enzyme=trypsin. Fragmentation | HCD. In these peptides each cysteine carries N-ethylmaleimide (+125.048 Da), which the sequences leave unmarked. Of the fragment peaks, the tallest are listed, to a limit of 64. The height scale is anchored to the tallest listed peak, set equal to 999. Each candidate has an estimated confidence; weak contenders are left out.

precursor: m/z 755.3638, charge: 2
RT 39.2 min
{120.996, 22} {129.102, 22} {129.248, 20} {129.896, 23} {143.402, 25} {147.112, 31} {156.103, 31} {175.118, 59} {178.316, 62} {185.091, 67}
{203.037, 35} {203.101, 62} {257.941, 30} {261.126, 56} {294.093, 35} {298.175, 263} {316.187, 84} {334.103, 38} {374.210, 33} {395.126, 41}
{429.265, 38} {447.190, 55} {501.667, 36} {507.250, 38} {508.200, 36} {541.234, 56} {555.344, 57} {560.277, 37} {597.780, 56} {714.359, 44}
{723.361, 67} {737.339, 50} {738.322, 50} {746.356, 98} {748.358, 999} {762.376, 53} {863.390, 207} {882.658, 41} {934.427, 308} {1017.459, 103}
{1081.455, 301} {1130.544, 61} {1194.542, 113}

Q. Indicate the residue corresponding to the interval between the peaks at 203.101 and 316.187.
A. Taking the difference yields 113.086, in agreement with leucine or isoleucine (L/I), residue mass 113.084.

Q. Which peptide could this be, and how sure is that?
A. TTLLM(ox)ADPGSSSASR (very strong, 99%)

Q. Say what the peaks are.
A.
175.12: y1
507.25: y5
748.36: y8
863.39: y9
934.43: y10
1081.46: y11
541.23: y11++
1194.54: y12
597.78: y12++
203.10: b2
316.19: b3
429.27: b4
762.38: b7
1017.46: y11-CH4SO
1130.54: y12-CH4SO
185.09: b2-H2O
298.18: b3-H2O
723.36: precursor-CH4SO++
746.36: precursor-H2O++
261.13: internal LM(ox)
374.21: internal LLM(ox)
447.19: internal LM(ox)AD

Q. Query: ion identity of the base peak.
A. That peak, m/z 748.358, is y8: the last 8 residues (PGSSSASR), charge 1+.

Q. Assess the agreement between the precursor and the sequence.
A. Against the calculated m/z of 755.3643, the error is -0.7 ppm.

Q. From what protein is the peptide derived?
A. BY PROTMAP: gi|342320658|gb|EGU12597.1| Ribosomal processing [Rhodotorula glutinis ATCC 204091] (FGENESH: predicted gene_1.172, A0A0K3CB04, Rhodotorula toruloides), residues 705 to 719 (shared; other genes: 1).